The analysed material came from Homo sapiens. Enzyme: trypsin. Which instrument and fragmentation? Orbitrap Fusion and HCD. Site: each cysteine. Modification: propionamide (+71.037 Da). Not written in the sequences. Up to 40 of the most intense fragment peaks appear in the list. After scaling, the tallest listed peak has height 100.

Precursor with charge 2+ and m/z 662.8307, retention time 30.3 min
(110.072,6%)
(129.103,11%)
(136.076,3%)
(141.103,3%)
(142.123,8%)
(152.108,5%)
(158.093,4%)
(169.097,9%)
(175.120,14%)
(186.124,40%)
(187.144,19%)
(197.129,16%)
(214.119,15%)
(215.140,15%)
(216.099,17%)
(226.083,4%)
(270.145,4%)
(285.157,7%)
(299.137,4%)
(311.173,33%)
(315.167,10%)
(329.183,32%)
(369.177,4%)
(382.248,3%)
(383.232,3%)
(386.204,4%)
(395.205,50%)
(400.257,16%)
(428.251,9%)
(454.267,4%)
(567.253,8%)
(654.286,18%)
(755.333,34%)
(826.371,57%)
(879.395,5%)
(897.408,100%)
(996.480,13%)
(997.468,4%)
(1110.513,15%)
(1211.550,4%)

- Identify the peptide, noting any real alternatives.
  LTNVAATSGDGYR
Reliability: 99%

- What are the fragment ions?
  175.12 y1
395.21 y3
567.25 y5
654.29 y6
755.33 y7
826.37 y8
897.41 y9
996.48 y10
1110.51 y11
215.14 b2
329.18 b3
428.25 b4
158.09 y1-17
879.40 y9-18
197.13 b2-18
311.17 b3-18
187.14 a2
400.26 a4
186.12 internal NV-28
214.12 internal NV
216.10 internal TN
285.16 internal NVA
315.17 internal TNV
386.20 internal TNVA
136.08 imm(Y)

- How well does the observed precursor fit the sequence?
  Calculated m/z 662.8282 implies an error of +3.7 ppm.

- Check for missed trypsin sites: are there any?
  Missed cleavages: none.